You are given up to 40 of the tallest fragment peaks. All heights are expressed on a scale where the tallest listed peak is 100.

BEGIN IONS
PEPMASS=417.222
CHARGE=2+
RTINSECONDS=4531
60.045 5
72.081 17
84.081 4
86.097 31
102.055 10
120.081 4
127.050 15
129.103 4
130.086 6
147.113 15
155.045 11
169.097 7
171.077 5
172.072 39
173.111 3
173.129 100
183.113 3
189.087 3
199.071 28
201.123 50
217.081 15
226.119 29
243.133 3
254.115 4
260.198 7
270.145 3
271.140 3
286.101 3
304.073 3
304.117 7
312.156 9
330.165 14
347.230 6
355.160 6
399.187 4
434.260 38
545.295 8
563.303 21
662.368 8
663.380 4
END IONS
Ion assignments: b2 (172.072), y4 (434.260), L/I immonium (86.097), y5 (563.303), V immonium (72.081), y1 (147.113), b2-17 (155.045), E immonium (102.055), y5-18 (545.295), y6 (662.368), y2 (260.198), y3 (347.230), y1-17 (130.086), S immonium (60.045), y1-18 (129.103), K-17 immonium (84.081), b3-17 (254.115), b3 (271.140)
Peptide candidates:
#1 GNVESSLK [0.99]
PTMs: none
Elemental formula: C34H60N10O14
Calculated monoisotopic mass: 832.4290 Da
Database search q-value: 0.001
Order taken from the database: G1-N2

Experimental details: The biological source of the sample is Maribacter sp. MAR_2009_72. Conditions of this sample: strain: MAR_2009_72 (DSM 29384); material: cells; medium: HaHa_100V with 0.3 g/L casamino acids; treatment: galactose; dose: 2 g/L; time: harvest at OD600 0.25. Protease: trypsin. MS instrument: Q Exactive HF | fragmentation: HCD.